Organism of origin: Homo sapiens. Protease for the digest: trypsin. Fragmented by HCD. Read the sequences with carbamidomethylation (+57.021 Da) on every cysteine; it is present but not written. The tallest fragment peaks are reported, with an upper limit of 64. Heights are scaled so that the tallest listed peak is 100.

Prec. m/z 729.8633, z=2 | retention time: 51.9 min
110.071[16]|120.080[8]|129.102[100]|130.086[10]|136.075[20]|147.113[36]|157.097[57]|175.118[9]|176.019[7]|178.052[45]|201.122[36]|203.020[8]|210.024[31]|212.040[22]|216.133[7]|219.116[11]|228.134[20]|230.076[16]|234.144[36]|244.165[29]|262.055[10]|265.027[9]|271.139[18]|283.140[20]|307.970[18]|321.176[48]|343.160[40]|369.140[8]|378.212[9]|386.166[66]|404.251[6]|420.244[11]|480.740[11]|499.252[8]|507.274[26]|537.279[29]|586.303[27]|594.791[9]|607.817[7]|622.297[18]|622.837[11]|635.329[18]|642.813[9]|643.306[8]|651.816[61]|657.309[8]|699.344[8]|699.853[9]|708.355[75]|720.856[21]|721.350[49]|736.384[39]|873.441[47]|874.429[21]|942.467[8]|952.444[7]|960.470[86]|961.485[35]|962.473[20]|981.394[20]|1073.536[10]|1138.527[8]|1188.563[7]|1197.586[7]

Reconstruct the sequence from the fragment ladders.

The neutral mass is 1457.712 Da for the 2+ precursor at m/z 729.8633.

y-ion series, C-terminus onward, starting at 19.018 (water plus a proton):
y1 147.113: +128.095 = K
y2 234.144: +87.031 = S
y3 321.176: +87.032 = S
y4 420.244: +99.068 = V
y5 507.274: +87.030 = S
y6 635.329: +128.055 = Q
y7 736.384: +101.055 = T
y8 873.441: +137.057 = H
y9 960.470: +87.029 = S
MH+ exceeds the last y ion by 498.25, corresponding to unidentified residues

b series from the N-terminal end, starting value H+ (1.007):
b 157.097: +156.090 = a gap (could be R, or G + V, in either order)
b 271.139: +114.042 = N
b 386.166: +115.027 = D
b 499.252: +113.086 = L/I
b 952.444: +453.192 = unidentified residues

Reading, N- to C-terminus: [gap 156.090]NDLSHTQSVSSK (unresolved stretches are given as masses). Read L as L or I.

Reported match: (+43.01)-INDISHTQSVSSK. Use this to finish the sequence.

156.090 = (+43.01)-I (calculated 156.090)
Calculated mass 1457.711 Da; observed 1457.712 Da.

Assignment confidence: very strong, 99%
Assignments: 129.10 a1, 960.47 y9, 386.17 b3, 651.82 y12++, 157.10 b1, 721.35 p-NH3++, 321.18 y3, 873.44 y8, 343.16 int. NDI, 736.38 y7, 234.14 y2, 147.11 y1, 201.12 int. IS, 537.28 y10++, 507.27 y5, 720.86 p-H2O++, 271.14 b2, 635.33 y6, 110.07 Imm-H, 230.08 int. ND, 480.74 y9++, 420.24 y4, 130.09 y1-NH3, 594.79 y11++, 642.81 y12-H2O++, 643.31 y12-NH3++, 942.47 y9-H2O, 369.14 b3-NH3, 499.25 b4, 952.44 b8, 216.13 y2-H2O